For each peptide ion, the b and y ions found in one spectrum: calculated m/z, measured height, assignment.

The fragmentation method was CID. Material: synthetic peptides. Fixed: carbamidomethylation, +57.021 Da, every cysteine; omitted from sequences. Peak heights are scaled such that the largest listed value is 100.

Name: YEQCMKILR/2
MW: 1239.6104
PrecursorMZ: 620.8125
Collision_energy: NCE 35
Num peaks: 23
175.119 3 y1+
265.195 34 y4++
288.203 31 y2+
293.113 24 b2+
330.715 2 y5++
401.287 54 y3+
410.730 8 y6++
420.673 4 b6++
421.172 15 b3+
474.760 78 y7++
477.215 2 b7++
529.382 47 y4+
533.757 2 b8++
539.281 49 y8++
581.202 18 b4+
660.423 49 y5+
712.243 12 b5+
820.453 100 y6+
840.338 6 b6+
948.512 88 y7+
953.422 19 b7+
1066.506 22 b8+
1077.554 5 y8+

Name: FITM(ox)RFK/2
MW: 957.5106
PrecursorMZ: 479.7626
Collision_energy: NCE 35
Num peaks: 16
147.113 1 y1+
261.160 23 b2+
294.181 3 y2+
299.163 1 y4++
333.176 1 b5++
349.686 35 y5++
362.207 4 b3+
406.228 16 y6++
406.710 16 b6++
450.282 6 y3+
509.243 1 b4+
597.318 9 y4+
665.344 5 b5+
698.365 100 y5+
811.449 2 y6+
812.412 13 b6+

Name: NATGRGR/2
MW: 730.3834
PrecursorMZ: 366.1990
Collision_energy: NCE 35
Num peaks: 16
175.119 72 y1+
186.087 78 b2+
223.135 19 y4++
232.140 42 y2+
250.632 14 b5++
273.659 49 y5++
279.143 10 b6++
287.135 43 b3+
309.178 76 y6++
344.156 100 b4+
388.242 10 y3+
445.263 47 y4+
500.258 18 b5+
546.311 64 y5+
557.279 43 b6+
617.348 11 y6+

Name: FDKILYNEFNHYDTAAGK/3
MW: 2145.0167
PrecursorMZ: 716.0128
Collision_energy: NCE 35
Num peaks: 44
204.134 1 y2+
224.132 1 y5++
263.103 2 b2+
275.171 2 y3+
309.186 1 b5++
346.208 1 y4+
363.177 1 y7++
391.198 7 b3+
431.706 4 y8++
447.256 10 y5+
488.728 4 y9++
504.282 24 b4+
512.261 2 b8++
562.262 12 y10++
562.283 12 y6+
617.366 17 b5+
626.783 6 y11++
683.805 23 y12++
725.346 8 y7+
765.336 40 y13++
780.429 5 b6+
792.878 5 b12++
821.878 100 y14++
850.391 12 b13++
862.405 9 y8+
878.420 61 y15++
894.472 2 b7+
900.915 2 b14++
936.434 6 b15++
942.468 14 y16++
971.952 4 b16++
976.448 6 y9+
999.981 3 y17++
1000.463 8 b17++
1023.515 3 b8+
1123.517 3 y10+
1170.583 2 b9+
1252.559 1 y11+
1284.626 2 b10+
1366.602 1 y12+
1421.685 1 b11+
1529.666 1 y13+
1584.748 1 b12+
1699.775 1 b13+

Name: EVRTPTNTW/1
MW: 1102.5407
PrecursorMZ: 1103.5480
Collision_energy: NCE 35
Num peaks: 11
385.219 4 b3+
420.188 1 y3+
486.267 6 b4+
583.320 2 b5+
618.288 11 y5+
684.367 1 b6+
719.336 4 y6+
798.410 5 b7+
875.437 4 y7+
899.458 13 b8+
974.505 100 y8+

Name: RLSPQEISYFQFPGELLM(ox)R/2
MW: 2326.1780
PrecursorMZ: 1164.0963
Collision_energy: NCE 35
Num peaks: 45
357.224 6 b3+
435.238 3 y3+
454.277 2 b4+
548.323 16 y4+
553.787 1 y9++
582.336 7 b5+
611.317 2 b10++
627.321 2 y10++
675.346 6 b11++
677.365 3 y5+
708.853 4 y11++
711.378 69 b6+
734.387 1 y6+
748.880 5 b12++
752.369 1 y12++
797.407 2 b13++
824.462 16 b7+
825.917 5 b14++
831.439 22 y7+
873.432 7 y14++
890.439 8 b15++
911.495 12 b8+
946.981 7 b16++
978.508 12 y8+
985.988 5 y16++
1003.523 7 b17++
1029.504 17 y17++
1074.558 57 b9+
1077.040 2 b18++
1086.046 8 y18++
1106.566 7 y9+
1221.626 26 b10+
1253.635 11 y10+
1349.685 42 b11+
1416.698 9 y11+
1496.753 100 b12+
1503.730 12 y12+
1593.806 5 b13+
1616.814 41 y13+
1650.828 10 b14+
1745.857 7 y14+
1779.870 100 b15+
1873.915 1 y15+
1892.954 12 b16+
1970.968 9 y16+

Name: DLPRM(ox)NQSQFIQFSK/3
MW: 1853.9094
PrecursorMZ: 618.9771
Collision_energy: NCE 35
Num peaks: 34
229.118 8 b2+
234.145 2 y2+
255.140 1 y4++
311.682 1 y5++
315.157 1 b5++
326.171 1 b3+
372.179 1 b6++
381.213 8 y3+
436.208 8 b7++
449.245 1 y7++
479.724 10 b8++
482.272 2 b4+
492.761 1 y8++
509.272 7 y4+
543.753 28 b9++
556.790 2 y9++
613.812 1 y10++
622.356 1 y5+
629.308 1 b5+
673.830 6 b11++
687.330 1 y11++
737.859 5 b12++
743.350 1 b6+
765.380 2 y12++
769.424 22 y6+
811.393 7 b13++
813.906 100 y13++
854.909 7 b14++
871.409 2 b7+
897.483 12 y7+
958.441 1 b8+
984.515 10 y8+
1086.500 1 b9+
1112.573 1 y9+

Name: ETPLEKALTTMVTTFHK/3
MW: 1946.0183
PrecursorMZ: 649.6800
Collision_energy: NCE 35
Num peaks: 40
231.098 5 b2+
284.172 5 y2+
317.171 4 y5++
328.150 4 b3+
366.706 8 y6++
385.208 2 b7++
431.240 12 y3+
432.226 11 y7++
441.234 5 b4+
482.750 21 y8++
492.274 8 b9++
532.288 20 y4+
533.273 20 y9++
542.798 16 b10++
570.277 8 b5+
589.816 9 y10++
608.318 15 b11++
625.334 7 y11++
633.336 82 y5+
689.382 11 y12++
698.372 3 b6+
708.376 7 b13++
732.404 42 y6+
753.903 15 y13++
758.900 4 b14++
769.409 6 b7+
810.445 19 y14++
832.434 9 b15++
858.971 100 y15++
863.444 15 y7+
882.493 6 b8+
900.964 18 b16++
964.492 10 y8+
983.541 5 b9+
1065.540 4 y9+
1084.589 5 b10+
1215.629 1 b11+
1249.661 1 y11+
1314.697 1 b12+
1663.861 1 b15+

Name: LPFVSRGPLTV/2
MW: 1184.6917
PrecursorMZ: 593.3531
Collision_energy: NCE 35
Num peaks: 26
211.144 7 b2+
219.134 13 y2+
332.218 1 y3+
358.213 10 b3+
365.216 1 y7++
379.221 1 b7++
414.751 2 y8++
427.748 10 b8++
429.271 16 y4+
457.281 12 b4+
484.290 11 b9++
486.292 8 y5+
488.285 9 y9++
534.814 45 b10++
536.811 100 y10++
544.313 9 b5+
642.393 6 y6+
700.414 10 b6+
729.425 42 y7+
757.436 9 b7+
828.494 23 y8+
854.488 6 b8+
967.572 20 b9+
975.562 37 y9+
1068.620 1 b10+
1072.615 3 y10+